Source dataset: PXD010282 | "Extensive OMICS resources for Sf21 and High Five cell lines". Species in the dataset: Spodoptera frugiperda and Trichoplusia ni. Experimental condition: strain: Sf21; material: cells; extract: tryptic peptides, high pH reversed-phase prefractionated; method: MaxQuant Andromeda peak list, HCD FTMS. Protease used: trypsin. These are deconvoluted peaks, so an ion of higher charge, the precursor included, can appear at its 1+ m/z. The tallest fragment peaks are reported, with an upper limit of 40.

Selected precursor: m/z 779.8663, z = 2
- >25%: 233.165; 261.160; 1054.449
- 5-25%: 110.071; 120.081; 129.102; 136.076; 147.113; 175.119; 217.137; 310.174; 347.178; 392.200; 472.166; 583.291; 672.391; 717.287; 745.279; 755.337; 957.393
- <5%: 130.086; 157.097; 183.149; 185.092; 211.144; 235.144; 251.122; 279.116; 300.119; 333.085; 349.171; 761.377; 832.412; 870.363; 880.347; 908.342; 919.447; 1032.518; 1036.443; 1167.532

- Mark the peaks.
  147.113 (y1), 310.174 (y2), 583.291 (y4), 755.337 (y6), 870.363 (y7), 957.393 (y8), 1054.449 (y9), 1167.532 (y10), 261.160 (b2), 392.200 (b3), 129.102 (y1-H2O), 130.086 (y1-NH3), 1036.443 (y9-H2O), 233.165 (a2), 157.097 (int PS-CO), 183.149 (int IP-CO), 185.092 (int PS), 211.144 (int IP), 251.122 (int FM-CO), 279.116 (int FM), 300.119 (int PSD), 333.085 (int GDC(cam)), 472.166 (int PSDGD), 120.081 (imm. F), 136.076 (imm. Y)

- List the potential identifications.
  IFMIPSDGDC(cam)LYK 0.99